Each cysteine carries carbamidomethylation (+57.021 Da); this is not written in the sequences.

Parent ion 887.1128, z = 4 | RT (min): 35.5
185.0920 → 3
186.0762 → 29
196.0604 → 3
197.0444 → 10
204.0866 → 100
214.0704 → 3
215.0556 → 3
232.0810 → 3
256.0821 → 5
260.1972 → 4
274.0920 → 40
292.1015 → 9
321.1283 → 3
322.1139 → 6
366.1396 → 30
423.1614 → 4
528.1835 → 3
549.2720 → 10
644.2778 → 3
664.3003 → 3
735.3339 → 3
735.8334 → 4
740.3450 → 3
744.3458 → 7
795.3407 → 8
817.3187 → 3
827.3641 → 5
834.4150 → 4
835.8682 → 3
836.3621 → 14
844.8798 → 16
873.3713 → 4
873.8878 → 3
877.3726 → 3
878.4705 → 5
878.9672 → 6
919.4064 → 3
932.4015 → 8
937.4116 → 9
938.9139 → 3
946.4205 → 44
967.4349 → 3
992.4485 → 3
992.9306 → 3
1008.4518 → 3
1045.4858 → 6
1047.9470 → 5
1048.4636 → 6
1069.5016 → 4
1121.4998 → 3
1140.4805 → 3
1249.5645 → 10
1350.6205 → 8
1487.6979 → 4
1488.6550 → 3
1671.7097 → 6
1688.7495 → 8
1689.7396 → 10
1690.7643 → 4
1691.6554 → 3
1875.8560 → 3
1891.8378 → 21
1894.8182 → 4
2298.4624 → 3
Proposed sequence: SNHTGFLHMDCEIK plus an N-glycan near 1857 Da; its composition is open, fairly confident
Observed mass: 3544.422 Da
Annotation:
185.0920 → 3 (?)
186.0762 → 29 (HexNAc-H2O)
196.0604 → 3 (?)
197.0444 → 10 (?)
204.0866 → 100 (HexNAc)
214.0704 → 3 (?)
215.0556 → 3 (?)
232.0810 → 3 (?)
256.0821 → 5 (?)
260.1972 → 4 (y_2)
274.0920 → 40 (NeuAc-H2O)
292.1015 → 9 (NeuAc)
321.1283 → 3 (b_3-18)
322.1139 → 6 (b_3-17)
366.1396 → 30 (HexHexNAc)
423.1614 → 4 (b_4-17)
528.1835 → 3 (?)
549.2720 → 10 (y_4)
644.2778 → 3 (b_6)
664.3003 → 3 (y_5)
735.3339 → 3 (y_12-18^2)
735.8334 → 4 (y_12-17^2)
740.3450 → 3 (b_7-17)
744.3458 → 7 (y_12^2)
795.3407 → 8 (y_6)
817.3187 → 3 (?)
827.3641 → 5 (?)
834.4150 → 4 (?)
835.8682 → 3 (?)
836.3621 → 14 (?)
844.8798 → 16 (Y0^2)
873.3713 → 4 (?)
873.8878 → 3 (?)
877.3726 → 3 (?)
878.4705 → 5 (?)
878.9672 → 6 (?)
919.4064 → 3 (?)
932.4015 → 8 (y_7)
937.4116 → 9 (?)
938.9139 → 3 (?)
946.4205 → 44 (Y1^2)
967.4349 → 3 (?)
992.4485 → 3 (?)
992.9306 → 3 (?)
1008.4518 → 3 (?)
1045.4858 → 6 (y_8)
1047.9470 → 5 (?)
1048.4636 → 6 (?)
1069.5016 → 4 (?)
1121.4998 → 3 (?)
1140.4805 → 3 (b_10)
1249.5645 → 10 (y_10)
1350.6205 → 8 (y_11)
1487.6979 → 4 (y_12)
1488.6550 → 3 (?)
1671.7097 → 6 (?)
1688.7495 → 8 (Y0)
1689.7396 → 10 (Y0 M+1)
1690.7643 → 4 (?)
1691.6554 → 3 (?)
1875.8560 → 3 (?)
1891.8378 → 21 (Y1)
1894.8182 → 4 (?)
2298.4624 → 3 (?)

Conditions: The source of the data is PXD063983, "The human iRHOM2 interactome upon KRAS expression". The sample material stems from Homo sapiens. Sample details: material: cells (anti-HA immunoprecipitate); genotype: HA-iRhom2 wild type; treatment: GFP control; medium: DMEM high glucose with 10% FBS; extract: anti-HA pull-down, on-bead tryptic digest. enzyme=trypsin. Peptides were fragmented with HCD and the spectra were recorded on Q Exactive.